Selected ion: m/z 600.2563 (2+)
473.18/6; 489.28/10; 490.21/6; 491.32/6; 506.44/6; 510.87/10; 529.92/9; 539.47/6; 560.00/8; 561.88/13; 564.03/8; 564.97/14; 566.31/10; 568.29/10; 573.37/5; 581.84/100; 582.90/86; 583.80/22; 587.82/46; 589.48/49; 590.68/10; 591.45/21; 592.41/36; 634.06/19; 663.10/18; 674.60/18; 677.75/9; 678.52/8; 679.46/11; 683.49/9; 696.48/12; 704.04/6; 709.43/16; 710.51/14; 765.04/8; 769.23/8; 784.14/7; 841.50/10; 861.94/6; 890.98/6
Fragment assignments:
564.97,y10^2+
591.45,precursor-H2O^2+
What it could be:
1. AAM(ox)EASETM(ox)AR	0.60
Measured neutral mass: 1198.498 Da

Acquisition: This sample is of Selaginella moellendorffii origin. Conditions of this sample: run type: fraction series; material: green tissue; extract: native protein extract, size exclusion chromatography; fraction: SEC fraction 40. The protease used was trypsin. Data were collected on Orbitrap Fusion Lumos. Fragment masses are of low resolution, good to about 0.5 m/z.